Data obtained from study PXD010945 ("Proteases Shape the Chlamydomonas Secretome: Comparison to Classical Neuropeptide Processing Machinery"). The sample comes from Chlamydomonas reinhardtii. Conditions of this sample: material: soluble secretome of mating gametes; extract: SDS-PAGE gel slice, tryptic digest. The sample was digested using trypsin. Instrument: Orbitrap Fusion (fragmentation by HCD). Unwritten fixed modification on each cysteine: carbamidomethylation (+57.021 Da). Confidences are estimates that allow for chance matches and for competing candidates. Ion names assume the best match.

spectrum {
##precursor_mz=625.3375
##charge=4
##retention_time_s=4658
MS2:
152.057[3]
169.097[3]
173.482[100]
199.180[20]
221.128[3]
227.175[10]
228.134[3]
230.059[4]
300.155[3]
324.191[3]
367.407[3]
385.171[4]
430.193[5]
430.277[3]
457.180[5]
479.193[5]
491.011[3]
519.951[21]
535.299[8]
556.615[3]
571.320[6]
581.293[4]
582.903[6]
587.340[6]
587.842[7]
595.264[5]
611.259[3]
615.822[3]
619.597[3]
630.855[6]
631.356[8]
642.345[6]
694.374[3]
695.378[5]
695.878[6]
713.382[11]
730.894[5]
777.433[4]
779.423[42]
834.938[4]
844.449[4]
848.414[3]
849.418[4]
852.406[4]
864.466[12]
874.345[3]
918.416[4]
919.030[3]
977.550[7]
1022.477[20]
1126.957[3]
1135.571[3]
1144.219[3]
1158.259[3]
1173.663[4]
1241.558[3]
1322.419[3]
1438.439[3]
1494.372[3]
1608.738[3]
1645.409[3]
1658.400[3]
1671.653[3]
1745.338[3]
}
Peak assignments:
300.155  internal-AVE
385.171  internal-PAES
430.193  b4+
519.951  y16+++
535.299  y5+
581.293  internal-PAESPV
587.340  y12++
587.842  y12++ isotope
630.855  y13++
631.356  y13++ isotope
642.345  b6+
695.378  y14++
695.878  y14++ isotope
713.382  b7+
730.894  y15++
777.433  y8+
779.423  y16++
834.938  y17-H2O++
864.466  y9+
977.550  y10+
1173.663  y12+
Sequences that fit:
- SDVQLVAVEPAESPVLSGGKPGPHK, probability 0.99
Calculated monoisotopic mass: 2497.3177 Da
Mass error: +1.3 ppm
Matched intensity: 38%
Cleavages seen: 12 of 24
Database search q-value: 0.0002
Stretches of unproven order: S1-Q4, L5-V6, V8-E9, P14-V15, G18-K20, P21-K25